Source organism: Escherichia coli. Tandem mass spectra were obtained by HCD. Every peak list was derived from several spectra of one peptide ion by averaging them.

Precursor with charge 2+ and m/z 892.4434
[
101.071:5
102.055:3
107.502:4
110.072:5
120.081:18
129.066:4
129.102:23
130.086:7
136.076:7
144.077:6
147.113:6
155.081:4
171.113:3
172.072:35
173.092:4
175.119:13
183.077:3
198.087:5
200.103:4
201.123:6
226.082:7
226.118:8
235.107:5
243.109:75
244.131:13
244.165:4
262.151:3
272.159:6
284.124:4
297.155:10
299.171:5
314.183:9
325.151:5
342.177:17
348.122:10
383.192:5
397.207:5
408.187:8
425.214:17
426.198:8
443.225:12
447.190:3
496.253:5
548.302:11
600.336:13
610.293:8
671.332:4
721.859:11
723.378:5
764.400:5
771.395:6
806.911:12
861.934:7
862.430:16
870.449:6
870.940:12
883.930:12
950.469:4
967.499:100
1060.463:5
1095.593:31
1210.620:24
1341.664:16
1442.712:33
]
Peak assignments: {"y1": 175.119, "y2": 262.151, "y3": 425.214, "y4": 496.253, "y5": 610.293, "y6": 723.378, "y7": 870.449, "y8": 967.499, "y9": 1095.593, "y9 2+": 548.302, "y10": 1210.620, "y11": 1341.664, "y11 2+": 671.332, "y12": 1442.712, "y12 2+": 721.859, "y13 2+": 771.395, "y14 2+": 806.911, "b1": 172.072, "b2": 243.109, "b3": 342.177, "b4": 443.225, "y3-NH3": 408.187, "y8-NH3": 950.469, "b2-NH3": 226.082, "b3-NH3": 325.151, "b4-NH3": 426.198, "a1": 144.077, "a3": 314.183, "precursor-NH3 2+": 883.930, "int. AV": 171.113, "int. VT": 201.123, "int. AY": 235.107, "int. DK": 244.131, "int. AVT": 272.159, "int. LNA": 299.171, "int. TMD": 348.122, "int. VTMD": 447.190, "imm(Q)": 101.071, "imm(F)": 120.081, "imm(Y)": 136.076}
Candidates, best first:
  (carb)-QAVTMDKPFLNAYSR (99%)
PTMs: carbamylation on the N-terminus
Molecular formula: C78H122N22O24S
Theoretical neutral mass: 1782.8723 Da
Intensity explained: 78%
Source protein: Malate synthase A (aceB, P08997)
Order not fixed by the main ion series: none